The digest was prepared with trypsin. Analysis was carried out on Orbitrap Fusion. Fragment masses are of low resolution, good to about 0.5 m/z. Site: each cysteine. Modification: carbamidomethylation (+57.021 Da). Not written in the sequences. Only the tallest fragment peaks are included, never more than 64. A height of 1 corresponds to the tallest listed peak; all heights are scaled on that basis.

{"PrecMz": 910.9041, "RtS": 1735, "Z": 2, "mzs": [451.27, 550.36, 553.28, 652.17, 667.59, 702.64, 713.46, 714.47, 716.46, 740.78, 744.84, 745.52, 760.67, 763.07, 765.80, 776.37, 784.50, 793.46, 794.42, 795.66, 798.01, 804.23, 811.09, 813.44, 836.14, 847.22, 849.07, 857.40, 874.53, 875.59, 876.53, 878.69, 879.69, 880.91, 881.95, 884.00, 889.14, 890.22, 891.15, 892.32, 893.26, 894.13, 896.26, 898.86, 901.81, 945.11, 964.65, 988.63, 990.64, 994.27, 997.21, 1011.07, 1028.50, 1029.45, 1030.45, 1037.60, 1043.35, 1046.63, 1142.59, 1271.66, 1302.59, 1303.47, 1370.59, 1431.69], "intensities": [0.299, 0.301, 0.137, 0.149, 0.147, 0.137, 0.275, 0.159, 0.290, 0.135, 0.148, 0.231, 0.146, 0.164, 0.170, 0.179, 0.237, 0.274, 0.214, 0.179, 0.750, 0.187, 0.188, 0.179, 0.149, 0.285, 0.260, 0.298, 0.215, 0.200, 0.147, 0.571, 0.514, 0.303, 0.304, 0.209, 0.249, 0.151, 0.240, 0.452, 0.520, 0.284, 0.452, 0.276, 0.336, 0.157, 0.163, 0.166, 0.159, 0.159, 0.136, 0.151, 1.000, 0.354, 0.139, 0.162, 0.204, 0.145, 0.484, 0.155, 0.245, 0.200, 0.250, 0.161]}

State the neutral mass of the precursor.
That works out to 1819.794 Da: (m/z − 1.00728) × 2.

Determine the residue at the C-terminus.
Residue: arginine (R).

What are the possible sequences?
LLYECNPM[+15.9949]AYVM[+15.9949]ER 0.99

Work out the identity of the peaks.
- y3, 451.27
- y4, 550.36
- y5, 713.46
- y5 isotope, 714.47
- y11++, 716.46
- b6-NH3, 776.37
- y6, 784.50
- b6, 793.46
- y12++, 798.01
- precursor-H2O++, 901.81
- y8, 1028.50
- y8 isotope, 1029.45
- b8, 1037.60
- y9, 1142.59
- b10, 1271.66
- y10, 1302.59
- y10 isotope, 1303.47
- b11, 1370.59
- y11, 1431.69

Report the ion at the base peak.
At m/z 1028.50: y8, corresponding to the last 8 residues (PMAYVMER), charge 1+.

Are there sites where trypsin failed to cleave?
No.

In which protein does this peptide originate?
Fructose-1,6-bisphosphatase 1 (FBP1, A0A3Q2H071), residues 323 to 336.